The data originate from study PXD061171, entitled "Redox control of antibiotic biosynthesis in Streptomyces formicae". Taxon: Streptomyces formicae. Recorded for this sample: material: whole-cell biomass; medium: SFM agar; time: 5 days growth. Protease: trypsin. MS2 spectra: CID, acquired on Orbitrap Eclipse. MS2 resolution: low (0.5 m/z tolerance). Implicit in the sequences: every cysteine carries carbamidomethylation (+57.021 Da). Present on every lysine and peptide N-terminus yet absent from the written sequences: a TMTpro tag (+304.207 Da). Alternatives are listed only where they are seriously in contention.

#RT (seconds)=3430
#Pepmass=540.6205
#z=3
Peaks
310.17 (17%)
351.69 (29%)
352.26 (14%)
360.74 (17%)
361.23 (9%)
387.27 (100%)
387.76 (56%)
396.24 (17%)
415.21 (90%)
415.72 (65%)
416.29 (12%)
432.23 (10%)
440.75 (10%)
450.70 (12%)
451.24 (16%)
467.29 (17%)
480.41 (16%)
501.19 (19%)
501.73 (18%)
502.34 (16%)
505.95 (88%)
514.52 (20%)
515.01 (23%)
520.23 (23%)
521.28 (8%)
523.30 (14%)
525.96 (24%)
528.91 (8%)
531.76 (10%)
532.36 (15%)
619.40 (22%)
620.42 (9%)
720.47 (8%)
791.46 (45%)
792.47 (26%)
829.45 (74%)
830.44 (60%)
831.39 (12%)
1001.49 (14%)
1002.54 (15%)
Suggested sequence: NTVTAPGGWGEAR
Probability correct: 99%
Chemical formula: C64[13C]7H111N19[15N]2O22
Theoretical neutral mass: 1618.8388 Da
Bonds covered: 6 of 12
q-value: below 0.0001
Source protein: 5-carboxymethyl-2-hydroxymuconate semialdehyde dehydrogenase (KY5_2590c, A0A291Q7U1)
Species: Streptomyces formicae
Measured neutral mass: 1618.840 Da
Order taken from the database: N1-T2, P6-G8, G10-R13
Fragment assignments: 415.21 = y8^2+; 432.23 = y4; 450.70 = y9^2+; 501.19 = y10^2+; 520.23 = b2; 521.28 = b2 M+1; 619.40 = b3; 620.42 = b3 M+1; 720.47 = b4; 791.46 = b5; 792.47 = b5 M+1; 829.45 = y8; 1001.49 = y10; 1002.54 = b8